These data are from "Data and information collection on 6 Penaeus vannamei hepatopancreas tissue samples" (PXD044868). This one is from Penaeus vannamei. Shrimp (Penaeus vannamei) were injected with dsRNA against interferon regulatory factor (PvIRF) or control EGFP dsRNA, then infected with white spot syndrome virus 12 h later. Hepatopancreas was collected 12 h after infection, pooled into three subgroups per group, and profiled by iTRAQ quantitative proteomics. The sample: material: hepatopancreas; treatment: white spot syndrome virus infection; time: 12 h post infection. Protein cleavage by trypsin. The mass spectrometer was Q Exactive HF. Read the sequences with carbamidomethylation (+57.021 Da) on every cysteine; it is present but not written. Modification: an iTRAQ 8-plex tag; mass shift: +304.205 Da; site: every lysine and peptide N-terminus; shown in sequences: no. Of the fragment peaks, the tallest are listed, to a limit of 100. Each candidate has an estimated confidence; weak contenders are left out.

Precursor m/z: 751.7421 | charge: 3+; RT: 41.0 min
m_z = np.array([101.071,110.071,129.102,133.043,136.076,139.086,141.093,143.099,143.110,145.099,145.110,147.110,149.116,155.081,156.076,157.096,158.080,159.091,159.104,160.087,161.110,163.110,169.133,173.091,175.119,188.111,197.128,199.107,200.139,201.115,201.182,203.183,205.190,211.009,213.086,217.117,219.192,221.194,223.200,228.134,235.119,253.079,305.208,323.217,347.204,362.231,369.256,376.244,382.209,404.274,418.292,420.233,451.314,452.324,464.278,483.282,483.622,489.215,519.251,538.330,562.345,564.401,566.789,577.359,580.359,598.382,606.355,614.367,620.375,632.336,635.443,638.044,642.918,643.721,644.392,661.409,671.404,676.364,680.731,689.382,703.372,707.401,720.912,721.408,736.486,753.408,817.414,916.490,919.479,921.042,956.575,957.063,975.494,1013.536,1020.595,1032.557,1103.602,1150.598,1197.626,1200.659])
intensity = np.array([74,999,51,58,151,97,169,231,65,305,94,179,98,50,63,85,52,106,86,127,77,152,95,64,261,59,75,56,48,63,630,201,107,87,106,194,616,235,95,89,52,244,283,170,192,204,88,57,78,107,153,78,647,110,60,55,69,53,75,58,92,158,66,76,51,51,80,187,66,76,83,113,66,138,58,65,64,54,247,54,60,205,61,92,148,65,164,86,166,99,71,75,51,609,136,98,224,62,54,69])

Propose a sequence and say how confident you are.
GPFTPDLAHPVNAIGDTAR
Conf.: highly likely

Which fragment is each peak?
110.071: imm. H, 1013.536: y10+, 175.119: y1+, 1103.602: b8+, 707.401: b4+, 362.231: b1+, 347.204: y3+, 919.479: b6+, 817.414: y8+, 1032.557: b7+, 916.490: y9+, 606.355: b3+, 382.209: PVNA internal, 632.336: y6+, 519.251: y5+, 1150.598: y11+, 703.372: y7+

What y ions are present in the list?
y1, y3, y5, y6, y7, y8, y9, y10 and y11.

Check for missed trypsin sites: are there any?
Missed sites: 0.

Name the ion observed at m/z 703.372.
The annotation at m/z 703.372 is y7+, which stands for the last 7 residues (AIGDTAR), charge 1+.